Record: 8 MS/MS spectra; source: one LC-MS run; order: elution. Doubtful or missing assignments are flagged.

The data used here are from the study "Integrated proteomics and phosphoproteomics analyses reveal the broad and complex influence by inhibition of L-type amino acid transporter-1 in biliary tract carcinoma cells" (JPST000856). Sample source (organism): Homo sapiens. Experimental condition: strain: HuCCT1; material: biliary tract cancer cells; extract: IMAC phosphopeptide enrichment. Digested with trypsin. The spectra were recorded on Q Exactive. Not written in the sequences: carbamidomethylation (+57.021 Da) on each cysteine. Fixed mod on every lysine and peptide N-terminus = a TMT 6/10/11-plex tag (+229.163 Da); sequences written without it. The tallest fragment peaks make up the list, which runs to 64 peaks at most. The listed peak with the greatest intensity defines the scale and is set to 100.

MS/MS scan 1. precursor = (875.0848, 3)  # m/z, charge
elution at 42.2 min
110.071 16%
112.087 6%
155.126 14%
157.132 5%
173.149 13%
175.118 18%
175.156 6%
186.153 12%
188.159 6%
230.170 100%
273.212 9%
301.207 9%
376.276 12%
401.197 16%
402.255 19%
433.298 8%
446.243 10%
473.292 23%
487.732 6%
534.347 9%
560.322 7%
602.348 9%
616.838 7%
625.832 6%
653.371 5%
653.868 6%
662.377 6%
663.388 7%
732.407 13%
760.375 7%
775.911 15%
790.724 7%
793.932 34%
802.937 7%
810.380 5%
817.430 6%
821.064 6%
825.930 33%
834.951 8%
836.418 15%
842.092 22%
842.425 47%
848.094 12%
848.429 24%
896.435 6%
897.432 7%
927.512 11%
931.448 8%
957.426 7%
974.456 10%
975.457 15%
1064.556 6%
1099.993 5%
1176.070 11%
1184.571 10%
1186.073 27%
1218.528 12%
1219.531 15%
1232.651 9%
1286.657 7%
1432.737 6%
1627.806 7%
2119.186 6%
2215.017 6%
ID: SERPCDEDKTDS[Phospho]ETGK with an M+2 precursor (probable)
Peak identities:
mz,ion
230.170,whole tag
975.457,b6 isotope
1219.531,b8 isotope
732.407,y5-H3PO4
1218.528,b8
376.276,y1
446.243,b2
974.456,b6
534.347,y3
602.348,b3
433.298,y2
957.426,b6-NH3
663.388,y4
487.732,b6++
112.087,R-NH3 immonium
653.868,y8-H3PO4++ isotope
896.435,b11++
653.371,y8-H3PO4++

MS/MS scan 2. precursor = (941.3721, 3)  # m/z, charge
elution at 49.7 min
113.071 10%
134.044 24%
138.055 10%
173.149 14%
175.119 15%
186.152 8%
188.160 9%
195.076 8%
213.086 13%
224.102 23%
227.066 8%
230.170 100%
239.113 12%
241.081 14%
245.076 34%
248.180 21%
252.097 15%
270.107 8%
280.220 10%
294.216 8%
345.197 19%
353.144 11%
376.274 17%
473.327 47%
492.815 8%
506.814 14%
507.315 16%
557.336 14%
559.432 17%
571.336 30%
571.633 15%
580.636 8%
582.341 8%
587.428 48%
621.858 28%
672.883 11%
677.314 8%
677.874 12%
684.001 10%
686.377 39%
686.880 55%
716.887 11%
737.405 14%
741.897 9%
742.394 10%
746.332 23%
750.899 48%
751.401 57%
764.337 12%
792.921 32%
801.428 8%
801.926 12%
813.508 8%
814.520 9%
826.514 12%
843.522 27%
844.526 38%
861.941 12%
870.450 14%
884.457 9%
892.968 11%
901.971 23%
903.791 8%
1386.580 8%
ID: KPAQEETEETS[Phospho]S[Phospho]QES[Phospho]AEED (uncertain) or KPAQEETEET[Phospho]SS[Phospho]QES[Phospho]AEED (outside chance)
The peaks do not settle the modification site.
Peak identities for the first candidate:
mz,ion
230.170,whole tag
751.401,b9++ isotope
686.880,b8++ isotope
750.899,b9++
587.428,b1
686.377,b8++
245.076,y2-H2O
792.921,b10-NH3++
571.336,b6++
621.858,b7++
134.044,y1
559.432,a1
507.315,b5++ isotope
506.814,b5++
801.926,b10++ isotope
677.874,b8-NH3++
742.394,b9-NH3++
741.897,b9-H2O++
294.216,b1++
801.428,b10++

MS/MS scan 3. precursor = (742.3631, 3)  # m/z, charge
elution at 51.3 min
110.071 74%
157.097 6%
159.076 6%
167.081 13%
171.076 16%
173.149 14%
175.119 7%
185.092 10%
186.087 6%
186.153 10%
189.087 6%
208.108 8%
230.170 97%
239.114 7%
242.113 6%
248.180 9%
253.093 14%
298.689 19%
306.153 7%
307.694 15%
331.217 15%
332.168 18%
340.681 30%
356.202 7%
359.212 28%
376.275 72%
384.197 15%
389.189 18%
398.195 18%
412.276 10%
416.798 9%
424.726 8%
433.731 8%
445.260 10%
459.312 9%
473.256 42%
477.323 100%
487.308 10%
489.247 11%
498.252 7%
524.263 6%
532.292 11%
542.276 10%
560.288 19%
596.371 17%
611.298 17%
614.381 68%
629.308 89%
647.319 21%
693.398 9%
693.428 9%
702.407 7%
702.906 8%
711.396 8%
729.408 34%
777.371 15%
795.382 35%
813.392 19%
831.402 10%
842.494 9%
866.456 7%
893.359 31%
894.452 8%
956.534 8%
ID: ENSSPSVT[Phospho]SANLDHTK (uncertain) or ENSSPSVTS[Phospho]ANLDHTK (outside chance) or ENSSPS[Phospho]VTSANLDHTK (outside chance) or ENSS[Phospho]PSVTSANLDHTK (outside chance)
The peaks do not settle the modification site.
Peak identities for the first candidate:
mz,ion
477.323,y2
230.170,whole tag
629.308,b4-H2O
110.071,H immonium
376.275,y1
614.381,y3
473.256,b2
729.408,y4
359.212,b1
647.319,b4
813.392,b6-H2O
298.689,y3-H2O++
560.288,b3
596.371,y3-H2O
307.694,y3++
331.217,a1
253.093,int(DH)
167.081,int(SP-H2O)
532.292,a3
185.092,int(SP)
831.402,b6
445.260,a2
542.276,b3-H2O
842.494,y5
459.312,y2-H2O
956.534,y6
711.396,y4-H2O
239.114,int(HT)
356.202,y4-H2O++
159.076,int(SA)
157.097,int(SP-CO)
186.087,int(AN)

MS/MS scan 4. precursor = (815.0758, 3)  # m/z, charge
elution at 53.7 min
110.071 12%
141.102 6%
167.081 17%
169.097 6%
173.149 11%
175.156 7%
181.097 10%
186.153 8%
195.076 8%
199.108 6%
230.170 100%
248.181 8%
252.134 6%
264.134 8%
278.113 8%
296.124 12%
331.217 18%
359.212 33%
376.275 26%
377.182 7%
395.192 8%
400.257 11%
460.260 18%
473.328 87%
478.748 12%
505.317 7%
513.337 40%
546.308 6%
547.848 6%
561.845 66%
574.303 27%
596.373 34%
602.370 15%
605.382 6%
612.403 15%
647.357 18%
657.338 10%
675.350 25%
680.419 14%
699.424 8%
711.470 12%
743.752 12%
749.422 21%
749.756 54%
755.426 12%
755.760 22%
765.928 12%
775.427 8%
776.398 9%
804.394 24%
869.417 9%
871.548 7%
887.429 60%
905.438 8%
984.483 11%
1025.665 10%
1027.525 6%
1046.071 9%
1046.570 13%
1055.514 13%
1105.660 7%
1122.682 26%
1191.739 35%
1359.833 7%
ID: ETNTET[Phospho]PAPS[Phospho]PTVVRPK with an M+1 precursor (probable)
Peak identities:
mz,ion
230.170,whole tag
473.328,y2
887.429,b6-H3PO4
513.337,y7++
1191.739,y9-H3PO4
596.373,y9-H3PO4++
359.212,b1
574.303,b3
376.275,y1
675.350,b4
804.394,b5
331.217,a1
647.357,a4
460.260,b2
612.403,y3-NH3
680.419,y11-H3PO4++
1055.514,b8-H3PO4
711.470,y4-NH3
984.483,b7-H3PO4
1025.665,y7
181.097,int(PT-H2O)
657.338,b4-H2O
776.398,a5
1359.833,y11-H3PO4
141.102,int(PA-CO)
547.848,y8-H3PO4++
199.108,int(PT)
546.308,a3
169.097,int(PA)

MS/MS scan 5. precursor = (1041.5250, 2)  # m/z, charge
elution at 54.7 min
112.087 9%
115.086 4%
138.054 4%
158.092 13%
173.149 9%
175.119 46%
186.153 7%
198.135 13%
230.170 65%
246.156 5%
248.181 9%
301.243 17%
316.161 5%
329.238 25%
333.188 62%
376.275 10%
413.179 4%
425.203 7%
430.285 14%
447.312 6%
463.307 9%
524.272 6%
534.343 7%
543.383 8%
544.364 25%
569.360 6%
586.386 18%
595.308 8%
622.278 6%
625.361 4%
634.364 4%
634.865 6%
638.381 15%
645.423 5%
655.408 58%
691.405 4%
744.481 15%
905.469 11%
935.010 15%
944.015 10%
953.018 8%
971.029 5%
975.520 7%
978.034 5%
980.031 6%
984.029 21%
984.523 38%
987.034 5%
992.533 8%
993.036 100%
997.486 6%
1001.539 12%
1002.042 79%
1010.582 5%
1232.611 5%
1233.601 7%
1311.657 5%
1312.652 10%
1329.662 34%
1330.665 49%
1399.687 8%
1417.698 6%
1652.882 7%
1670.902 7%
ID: VTRS[Phospho]PPTQVAISSDSAR with an M+1 precursor (uncertain) or VTRSPPT[Phospho]Q[Deamidated]VAISSDSAR (outside chance)
Peak identities for the first candidate:
mz,ion
230.170,whole tag
333.188,y3
655.408,b4-H3PO4
175.119,y1
329.238,b1
586.386,b3
301.243,a1
430.285,b2
158.092,y1-NH3
905.469,y9
1312.652,y13-NH3 isotope
112.087,R-NH3 immonium
569.360,b3-NH3
622.278,y6
246.156,y2
1311.657,y13-NH3
316.161,y3-NH3

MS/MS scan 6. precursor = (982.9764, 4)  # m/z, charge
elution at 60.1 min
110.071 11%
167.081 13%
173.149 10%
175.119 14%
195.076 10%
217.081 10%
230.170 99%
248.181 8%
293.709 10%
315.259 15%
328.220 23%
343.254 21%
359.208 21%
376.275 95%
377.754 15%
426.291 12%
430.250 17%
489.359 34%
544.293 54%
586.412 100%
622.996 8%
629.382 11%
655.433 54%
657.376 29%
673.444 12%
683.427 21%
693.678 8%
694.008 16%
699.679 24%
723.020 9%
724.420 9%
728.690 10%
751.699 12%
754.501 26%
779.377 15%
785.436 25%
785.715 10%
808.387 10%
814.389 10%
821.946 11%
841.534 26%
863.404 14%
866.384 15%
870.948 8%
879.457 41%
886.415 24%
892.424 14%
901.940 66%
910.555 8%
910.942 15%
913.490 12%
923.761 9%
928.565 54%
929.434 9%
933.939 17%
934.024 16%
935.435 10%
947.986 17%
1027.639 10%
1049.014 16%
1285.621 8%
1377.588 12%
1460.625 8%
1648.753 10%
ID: EANLQQNEEKNHSDSSTSESEVSSVS[Phospho]PLK with an M+1 precursor (secure)
Peak identities:
mz,ion
586.412,y3
230.170,whole tag
376.275,y1
544.293,b3
655.433,y4-H3PO4
928.565,y7-H3PO4
489.359,y2
657.376,b4
841.534,y6-H3PO4
754.501,y5-H3PO4
785.436,b5
328.220,y4-H3PO4++
359.208,b1
430.250,b2
377.754,y5-H3PO4++
779.377,y12++
913.490,b6
629.382,a4
821.946,b10++
110.071,H immonium
1027.639,y8-H3PO4
217.081,int(SE)
293.709,y3++
1285.621,b9

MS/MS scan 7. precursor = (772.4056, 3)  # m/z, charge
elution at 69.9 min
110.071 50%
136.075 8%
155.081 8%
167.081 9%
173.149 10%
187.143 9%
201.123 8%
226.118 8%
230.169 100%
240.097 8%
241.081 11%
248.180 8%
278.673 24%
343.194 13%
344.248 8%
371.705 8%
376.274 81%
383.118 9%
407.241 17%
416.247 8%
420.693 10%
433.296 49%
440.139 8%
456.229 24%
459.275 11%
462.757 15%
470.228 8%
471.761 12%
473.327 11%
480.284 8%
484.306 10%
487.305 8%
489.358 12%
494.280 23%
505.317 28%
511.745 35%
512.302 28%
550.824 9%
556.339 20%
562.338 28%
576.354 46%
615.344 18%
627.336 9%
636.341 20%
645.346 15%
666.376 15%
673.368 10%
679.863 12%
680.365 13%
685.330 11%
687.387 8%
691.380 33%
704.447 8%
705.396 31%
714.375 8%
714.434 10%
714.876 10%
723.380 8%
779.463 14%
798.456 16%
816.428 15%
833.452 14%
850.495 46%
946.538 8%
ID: RSTQ[Deamidated]GVT[Phospho]LTDLQEAEK (probable)
Peak identities:
mz,ion
230.169,whole tag
376.274,y1
576.354,y3
511.745,b7-H2O++
705.396,y4
505.317,y2
278.673,b3-H2O++
556.339,b3-H2O
636.341,b10-H3PO4++
816.428,y5-NH3
833.452,y5
343.194,b4-H2O++
680.365,y10-H3PO4++ isotope
679.863,y10-H3PO4++
471.761,b7-H3PO4++
685.330,b10++
946.538,y6
371.705,b5-H2O++
487.305,y2-H2O
687.387,y4-H2O

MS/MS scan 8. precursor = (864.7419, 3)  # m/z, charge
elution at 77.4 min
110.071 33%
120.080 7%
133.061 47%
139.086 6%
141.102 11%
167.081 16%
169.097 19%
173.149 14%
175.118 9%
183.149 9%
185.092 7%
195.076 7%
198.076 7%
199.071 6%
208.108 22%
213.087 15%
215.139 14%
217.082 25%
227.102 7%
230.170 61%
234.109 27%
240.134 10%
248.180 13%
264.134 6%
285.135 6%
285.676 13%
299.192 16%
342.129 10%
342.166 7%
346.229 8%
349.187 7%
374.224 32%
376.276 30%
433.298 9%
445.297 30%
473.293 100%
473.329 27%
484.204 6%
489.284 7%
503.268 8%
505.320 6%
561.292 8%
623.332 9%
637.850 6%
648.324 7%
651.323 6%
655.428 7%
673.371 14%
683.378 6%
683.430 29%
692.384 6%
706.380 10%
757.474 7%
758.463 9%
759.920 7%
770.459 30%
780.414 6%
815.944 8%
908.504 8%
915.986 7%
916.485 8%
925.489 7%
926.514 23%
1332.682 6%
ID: GSVPLSSS[Phospho]PPATHFPDETEITN (uncertain) or GSVPLSS[Phospho]SPPATHFPDETEITN (outside chance)
The peaks do not settle the modification site.
Peak identities for the first candidate:
mz,ion
473.293,b3
230.170,whole tag
133.061,y1
110.071,H immonium
374.224,b2
445.297,a3
770.459,b6
683.430,b5
234.109,y2
217.082,y2-NH3
926.514,b8-H3PO4
169.097,int(PA)
213.087,int(PD)
215.139,int(IT)
141.102,int(PA-CO)
342.129,int(PDE)
346.229,a2
120.080,F immonium
185.092,int(PD-CO)
285.135,int(HF)
651.323,int(PPATHF)